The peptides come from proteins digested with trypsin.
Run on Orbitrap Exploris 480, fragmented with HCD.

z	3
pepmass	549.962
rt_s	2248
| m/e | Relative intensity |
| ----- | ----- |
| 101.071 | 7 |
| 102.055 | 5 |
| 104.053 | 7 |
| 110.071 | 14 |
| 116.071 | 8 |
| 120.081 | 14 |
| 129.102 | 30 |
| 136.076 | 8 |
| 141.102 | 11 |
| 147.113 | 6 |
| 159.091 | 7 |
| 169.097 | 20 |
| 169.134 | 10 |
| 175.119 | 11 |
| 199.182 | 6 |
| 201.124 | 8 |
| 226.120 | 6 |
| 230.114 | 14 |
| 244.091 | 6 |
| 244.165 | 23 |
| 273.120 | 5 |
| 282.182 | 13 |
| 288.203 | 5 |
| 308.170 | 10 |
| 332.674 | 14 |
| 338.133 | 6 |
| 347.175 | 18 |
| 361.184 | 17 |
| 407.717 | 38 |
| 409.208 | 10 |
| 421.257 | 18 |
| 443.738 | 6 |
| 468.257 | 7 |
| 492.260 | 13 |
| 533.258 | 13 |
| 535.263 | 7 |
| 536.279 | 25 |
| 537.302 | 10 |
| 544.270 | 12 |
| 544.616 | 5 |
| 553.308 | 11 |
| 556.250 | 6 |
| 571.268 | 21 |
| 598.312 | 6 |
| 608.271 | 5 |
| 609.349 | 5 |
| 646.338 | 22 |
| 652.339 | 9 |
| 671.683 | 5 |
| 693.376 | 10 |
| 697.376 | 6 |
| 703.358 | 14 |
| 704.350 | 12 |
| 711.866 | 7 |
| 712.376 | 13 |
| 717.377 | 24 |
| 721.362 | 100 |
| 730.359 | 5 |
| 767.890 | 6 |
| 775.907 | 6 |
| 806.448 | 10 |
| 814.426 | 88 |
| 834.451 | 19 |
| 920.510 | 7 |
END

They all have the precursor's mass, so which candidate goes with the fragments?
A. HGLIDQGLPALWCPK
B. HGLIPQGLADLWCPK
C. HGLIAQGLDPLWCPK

HGLIDQGLPALWCPK, candidate A. Matched b and y ions: 15 for A, 7 for B and 7 for C.

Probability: 0.99
Explained peaks:
721.36	b7
814.43	y7
407.72	y7^2
129.10	y1-H2O
536.28	b5
717.38	y6
244.17	y2
646.34	y5
571.27	PALWC internal
169.10	PA internal
834.45	b8
421.26	b4
347.18	y3
361.18	b7^2
110.07	immonium H
703.36	b7-H2O
332.67	b6^2
533.26	y4
282.18	LPA internal
141.10	PA-CO internal
806.45	a8
409.21	b8-NH3^2
308.17	b3
101.07	immonium Q
468.26	PALW internal
159.09	immonium W
244.09	DQ internal
147.11	y1